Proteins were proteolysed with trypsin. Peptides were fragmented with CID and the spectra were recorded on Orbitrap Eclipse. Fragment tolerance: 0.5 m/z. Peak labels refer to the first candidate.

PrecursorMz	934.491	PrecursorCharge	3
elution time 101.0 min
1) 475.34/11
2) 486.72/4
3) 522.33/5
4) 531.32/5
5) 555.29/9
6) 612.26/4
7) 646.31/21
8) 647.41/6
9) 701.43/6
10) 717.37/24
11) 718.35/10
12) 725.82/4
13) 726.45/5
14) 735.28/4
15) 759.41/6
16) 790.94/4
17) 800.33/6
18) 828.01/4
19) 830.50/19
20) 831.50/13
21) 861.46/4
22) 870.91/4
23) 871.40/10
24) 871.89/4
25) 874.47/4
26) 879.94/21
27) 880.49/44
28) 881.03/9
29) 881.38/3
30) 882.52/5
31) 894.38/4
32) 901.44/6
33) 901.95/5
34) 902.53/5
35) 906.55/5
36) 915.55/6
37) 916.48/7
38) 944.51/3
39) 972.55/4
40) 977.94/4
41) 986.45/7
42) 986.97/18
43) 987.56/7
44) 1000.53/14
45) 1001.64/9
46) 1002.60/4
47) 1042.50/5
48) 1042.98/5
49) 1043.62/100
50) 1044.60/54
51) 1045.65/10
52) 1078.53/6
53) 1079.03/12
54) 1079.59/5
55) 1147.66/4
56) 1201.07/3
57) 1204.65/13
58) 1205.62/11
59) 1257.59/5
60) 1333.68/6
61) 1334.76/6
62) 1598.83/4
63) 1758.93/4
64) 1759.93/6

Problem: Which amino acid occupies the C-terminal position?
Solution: That is arginine (R).

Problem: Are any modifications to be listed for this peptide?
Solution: Yes, list a TMTpro tag on the N-terminus.

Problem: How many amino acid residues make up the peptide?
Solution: 25 residues in total.

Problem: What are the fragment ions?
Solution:
* 531.32 = y4
* 646.31 = y5 +D
* 717.37 = y6 +A
* 830.50 = y7 +L
* 1000.53 = y9 +GI
* 1147.66 = y10 +F
* 1204.65 = y11 +G
* 1333.68 = y12 +E
* 1758.93 = y17
* 879.94 = y17 2+
* 475.34 = b2 +[+304.2071]-GL
* 701.43 = b4 +PE
* 972.55 = b7 +VDG
* 1043.62 = b8 +A
* 828.01 = b15 2+
* 901.44 = b16 2+ +F
* 986.97 = b18 2+ +GI
* 1079.03 = b20 2+ +LA
* 906.55 = y18-H2O 2+
* 871.40 = y17-NH3 2+ or y17-H2O 2+
* 647.41 = y5 M+1
* 718.35 = y6 M+1
* 1044.60 = b8 M+1
* 1205.62 = y11 M+1
* 1334.76 = y12 M+1

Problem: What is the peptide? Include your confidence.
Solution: [+304.2071]-GLPEVDGAPGGTLEGFGILADELNR
Reliability: 99%
Alternative assignments: none found

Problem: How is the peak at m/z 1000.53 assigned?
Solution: m/z 1000.53 is assigned as y9, that is, the last 9 residues (GILADELNR), charge 1+.